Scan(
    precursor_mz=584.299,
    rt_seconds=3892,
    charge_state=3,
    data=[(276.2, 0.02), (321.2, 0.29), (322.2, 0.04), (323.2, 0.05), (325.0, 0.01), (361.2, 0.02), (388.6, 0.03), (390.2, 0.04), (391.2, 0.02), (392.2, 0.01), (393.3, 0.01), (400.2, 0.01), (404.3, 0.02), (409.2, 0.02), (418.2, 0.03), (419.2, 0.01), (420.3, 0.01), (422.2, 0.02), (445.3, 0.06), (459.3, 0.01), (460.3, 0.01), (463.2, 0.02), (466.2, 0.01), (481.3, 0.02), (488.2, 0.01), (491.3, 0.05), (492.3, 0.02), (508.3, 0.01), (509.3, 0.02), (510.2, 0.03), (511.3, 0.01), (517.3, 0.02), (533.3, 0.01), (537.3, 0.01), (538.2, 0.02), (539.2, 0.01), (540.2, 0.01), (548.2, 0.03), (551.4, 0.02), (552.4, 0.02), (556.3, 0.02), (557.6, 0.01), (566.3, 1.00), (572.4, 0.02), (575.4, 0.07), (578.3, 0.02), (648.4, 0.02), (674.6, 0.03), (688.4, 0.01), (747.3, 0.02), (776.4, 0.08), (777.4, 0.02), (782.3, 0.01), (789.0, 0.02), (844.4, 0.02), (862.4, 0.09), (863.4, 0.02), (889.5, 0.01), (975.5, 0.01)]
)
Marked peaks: 862.4 = y7, 776.4 = b4, 674.6 = b9++, 404.3 = y3, 777.4 = b4 isotope, 551.4 = b7-H2O++, 863.4 = y7 isotope, 789.0 = b11++
Call: (+304.21)-DLDQIDDDLQTR
Confidence in the match: 0.90
Modifications: a TMTpro tag on the N-terminus
Elemental formula: C66[13C]7H120N18[15N]2O29
Protein: Zinc finger protein 593 homolog (CG3224, Q9W3Y0)
Order not fixed by the main ion series: D1-Q4, D6-L9, Q10-T11

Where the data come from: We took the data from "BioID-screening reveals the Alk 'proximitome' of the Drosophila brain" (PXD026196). This sample is of Drosophila melanogaster origin. Enzyme used for proteolysis: trypsin. The mass spectrometer used was Orbitrap Fusion Lumos, with CID as the fragmentation method. Fragments were measured at unit resolution, so match them within 0.5 m/z.